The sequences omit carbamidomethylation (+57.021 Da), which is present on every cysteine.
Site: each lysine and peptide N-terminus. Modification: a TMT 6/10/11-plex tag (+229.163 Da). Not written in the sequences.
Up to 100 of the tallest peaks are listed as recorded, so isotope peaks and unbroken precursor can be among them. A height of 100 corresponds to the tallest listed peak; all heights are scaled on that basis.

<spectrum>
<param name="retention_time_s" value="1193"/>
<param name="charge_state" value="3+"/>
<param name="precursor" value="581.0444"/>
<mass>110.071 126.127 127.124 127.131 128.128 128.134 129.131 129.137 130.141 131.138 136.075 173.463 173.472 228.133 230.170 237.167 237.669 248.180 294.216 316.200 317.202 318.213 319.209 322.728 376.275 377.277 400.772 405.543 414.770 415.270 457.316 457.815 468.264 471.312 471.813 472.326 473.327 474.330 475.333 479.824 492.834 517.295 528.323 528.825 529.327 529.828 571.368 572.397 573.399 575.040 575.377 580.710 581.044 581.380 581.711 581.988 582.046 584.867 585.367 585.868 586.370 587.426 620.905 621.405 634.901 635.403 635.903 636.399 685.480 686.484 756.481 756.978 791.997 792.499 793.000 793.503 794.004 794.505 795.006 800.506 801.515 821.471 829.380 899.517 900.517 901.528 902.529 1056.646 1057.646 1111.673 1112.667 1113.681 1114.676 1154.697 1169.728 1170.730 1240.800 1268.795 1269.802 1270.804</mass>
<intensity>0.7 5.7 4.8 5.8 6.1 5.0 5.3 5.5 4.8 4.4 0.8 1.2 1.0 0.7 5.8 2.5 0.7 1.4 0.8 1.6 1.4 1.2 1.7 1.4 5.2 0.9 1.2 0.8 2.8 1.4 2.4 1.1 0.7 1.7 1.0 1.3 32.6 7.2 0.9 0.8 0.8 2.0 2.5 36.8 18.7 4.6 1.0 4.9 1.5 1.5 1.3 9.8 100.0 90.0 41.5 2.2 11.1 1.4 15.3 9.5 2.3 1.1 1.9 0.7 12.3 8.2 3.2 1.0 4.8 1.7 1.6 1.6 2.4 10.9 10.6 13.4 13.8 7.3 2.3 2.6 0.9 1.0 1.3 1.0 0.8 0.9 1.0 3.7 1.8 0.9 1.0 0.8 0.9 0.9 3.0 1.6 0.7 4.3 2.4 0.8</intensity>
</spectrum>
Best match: KGPSLDIVPK [confident]
Elemental formula: C72[13C]12H144N15[15N]3O20
Bond coverage: 8 of 9
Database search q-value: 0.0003
From protein: Septin-like protein (CTHT_0032480, G0S572)
Position in protein: 239-248
Species: Chaetomium thermophilum
Observed mass: 1740.111 Da
Ions assigned: 581.044: p^3; 581.380: p^3+i; 581.711: p^3+2i; 528.825: b6^2; 473.327: y2; 529.327: b6^2+i; 585.367: b7^2; 634.901: b8^2; 582.046: p^3+3i; 585.868: b7^2+i; 635.403: b8^2+i; 474.330: y2+i; 128.128: reporter; 230.170: intact tag; 127.131: reporter; 126.127: reporter; 129.137: reporter; 129.131: reporter; 376.275: y1; 128.134: reporter; 572.397: y3; 685.480: y4; 127.124: reporter; 130.141: reporter; 529.828: b6^2+2i; 131.138: reporter; 1268.795: b8; 1056.646: b6; 635.903: b8^2+2i; 1169.728: b7; 414.770: b4^2; 800.506: y5; 237.167: y2^2; 1269.802: b8+i; 586.370: b7^2+2i; 1057.646: b6+i; 471.312: b5^2; 686.484: y4+i; 1170.730: b7+i; 573.399: y3+i; 575.040: p-H2O^3; 322.728: b2^2; 415.270: b4^2+i; 575.377: p-H2O^3+i; 587.426: b1; 471.813: b5^2+i; 636.399: b8^2+3i; 475.333: y2+2i; 1154.697: y9; 801.515: y5+i; 377.277: y1+i; 294.216: b1^2; 1270.804: b8+2i; 237.669: y2^2+i; 1240.800: a8

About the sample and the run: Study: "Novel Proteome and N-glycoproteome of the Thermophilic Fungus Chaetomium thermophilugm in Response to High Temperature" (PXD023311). Sampled organism(s): Thermochaetoides thermophila. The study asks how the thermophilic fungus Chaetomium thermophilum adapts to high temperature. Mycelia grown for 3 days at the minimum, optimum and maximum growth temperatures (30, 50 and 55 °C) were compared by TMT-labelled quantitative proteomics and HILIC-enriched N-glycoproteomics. Conditions of this sample: strain: CGMCC 3.17990; material: mycelium; medium: CCM medium; time: 3 days growth; temperature: 30, 50 and 55 °C mixed in one TMT set; fraction: 18. The digesting enzyme was trypsin. The instrument was Q Exactive Plus, and the fragmentation method was HCD.